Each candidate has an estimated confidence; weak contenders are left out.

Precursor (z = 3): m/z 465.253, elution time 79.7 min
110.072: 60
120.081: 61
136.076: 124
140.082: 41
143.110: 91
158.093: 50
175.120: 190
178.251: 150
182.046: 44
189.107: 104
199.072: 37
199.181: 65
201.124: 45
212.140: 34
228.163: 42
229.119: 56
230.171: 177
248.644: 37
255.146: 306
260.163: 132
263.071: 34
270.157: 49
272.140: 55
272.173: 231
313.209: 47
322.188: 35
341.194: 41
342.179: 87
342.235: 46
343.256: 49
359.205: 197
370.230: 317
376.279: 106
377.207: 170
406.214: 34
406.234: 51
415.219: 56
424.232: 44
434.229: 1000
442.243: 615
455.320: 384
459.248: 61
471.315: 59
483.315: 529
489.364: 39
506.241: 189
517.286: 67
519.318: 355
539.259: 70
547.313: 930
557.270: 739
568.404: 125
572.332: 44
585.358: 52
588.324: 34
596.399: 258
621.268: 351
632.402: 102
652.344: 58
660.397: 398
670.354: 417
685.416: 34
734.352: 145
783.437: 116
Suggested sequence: [TMT6plex]-M[Oxidation]GLLLDM[Oxidation]SPR
Estimated confidence: 99%
Competing matches: none
Matched intensity: 77%
Backbone bonds with an ion: 9 of 9
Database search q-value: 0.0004
Source protein: DNA-directed RNA polymerase subunit beta' (rpoC, Q250N9)
Location: 120-129
Species: Desulfitobacterium hafniense
Observed mass: 1392.737 Da
Order taken from the database: none
Peak identities: {"y1-NH3": 158.09, "y1": 175.12, "int. LD-CO": 201.12, "int. LD": 229.12, "whole tag": 230.17, "y2-NH3": 255.15, "int. DM[Oxidation]": 263.07, "y2": 272.17, "y3-H2O": 341.19, "y3-NH3": 342.18, "y3": 359.21, "b2-CH4SO": 370.23, "b1": 377.21, "a2": 406.23, "y7-H2O 2+": 415.22, "b2": 434.23, "y4-CH4SO": 442.24, "precursor-H2O 3+": 459.25, "b3-CH4SO": 483.32, "y4": 506.24, "a3": 519.32, "b3": 547.31, "y5-CH4SO": 557.27, "b4-CH4SO": 596.40, "y5": 621.27, "a4": 632.40, "b4": 660.40, "y6-CH4SO": 670.35, "y6": 734.35, "y7-CH4SO": 783.44}

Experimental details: Species of origin: Desulfitobacterium hafniense DCB-2. Sample details: strain: DCB-2; material: cells; extract: OFF-Gel peptide fraction; fraction: 04. Enzyme used for proteolysis: trypsin. The mass spectrometer used was Orbitrap Fusion Lumos, with HCD as the fragmentation method.